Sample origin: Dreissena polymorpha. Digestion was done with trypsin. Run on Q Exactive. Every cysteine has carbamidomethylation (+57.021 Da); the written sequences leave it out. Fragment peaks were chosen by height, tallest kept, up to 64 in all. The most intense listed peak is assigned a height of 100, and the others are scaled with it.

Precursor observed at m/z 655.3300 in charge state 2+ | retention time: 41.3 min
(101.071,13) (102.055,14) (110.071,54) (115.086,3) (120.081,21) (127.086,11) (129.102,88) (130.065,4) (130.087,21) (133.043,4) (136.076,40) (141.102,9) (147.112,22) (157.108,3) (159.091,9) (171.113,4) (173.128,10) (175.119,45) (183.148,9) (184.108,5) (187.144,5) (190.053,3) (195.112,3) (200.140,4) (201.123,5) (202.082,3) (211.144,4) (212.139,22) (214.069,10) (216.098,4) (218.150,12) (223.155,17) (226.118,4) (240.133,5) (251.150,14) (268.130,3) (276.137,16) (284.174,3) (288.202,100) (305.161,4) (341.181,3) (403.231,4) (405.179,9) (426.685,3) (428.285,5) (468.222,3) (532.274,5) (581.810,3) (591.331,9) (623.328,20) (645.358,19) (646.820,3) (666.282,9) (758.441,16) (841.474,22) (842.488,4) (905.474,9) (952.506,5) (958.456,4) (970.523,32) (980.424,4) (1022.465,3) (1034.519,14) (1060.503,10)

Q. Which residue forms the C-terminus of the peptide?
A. That is arginine (R).

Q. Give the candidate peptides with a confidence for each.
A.
1. M[Oxidation]KEM[Oxidation]ILEDLR: 99%

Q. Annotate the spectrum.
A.
imm(E)	102.055
y(1)-H2O+	157.108
y(1)+	175.119
b(2)-CH4SO+	212.139
b(2)+	276.137
y(2)+	288.202
b(3)-CH4SO+	341.181
y(3)+	403.231
b(3)+	405.179
y(4)+	532.274
y(9)++	581.810
parent-CH4SO++	623.328
y(5)+	645.358
parent-NH3++	646.820
y(6)+	758.441
y(7)-CH4SO+	841.474
y(7)+	905.474
b(8)-CH4SO+	958.456
y(8)-CH4SO+	970.523
b(8)+	1022.465
y(8)+	1034.519

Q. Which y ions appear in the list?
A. y1, y2, y3, y4, y5, y6, y7, y8 and y9.

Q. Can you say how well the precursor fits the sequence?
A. The calculated m/z comes out at 655.3282, for an error of +2.8 ppm.

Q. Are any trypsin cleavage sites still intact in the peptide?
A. 1, located after K2.